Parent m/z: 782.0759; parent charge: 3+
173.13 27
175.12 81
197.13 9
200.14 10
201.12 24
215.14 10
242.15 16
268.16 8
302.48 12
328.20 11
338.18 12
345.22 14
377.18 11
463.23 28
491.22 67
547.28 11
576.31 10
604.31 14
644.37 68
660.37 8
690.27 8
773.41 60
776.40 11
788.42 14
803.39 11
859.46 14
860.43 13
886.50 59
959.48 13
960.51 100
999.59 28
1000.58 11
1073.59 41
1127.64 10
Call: AKQPGEYGADSIQILEGLEAVR
ID confidence: good, 90%
Alternatives: n/a
Bonds covered: 9 of 21
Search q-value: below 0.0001
From protein: DNA gyrase subunit B (gyrB, A0AAJ5VBE1)
Protein positions: 28-49
Observed mass: 2343.206 Da
Peaks accounted for:
173.13,int(SI-CO)
175.12,y1+
200.14,b2+
201.12,int(SI)
242.15,int(IQ)
328.20,b3+
345.22,y3+
644.37,y6+
773.41,y7+
776.40,precursor-NH3+++
886.50,y8+
999.59,y9+
1127.64,y10+

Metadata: Species: Microbacterium sp. Experimental condition: strain: HG3. The protease used was trypsin. The spectra were recorded on Q Exactive HF.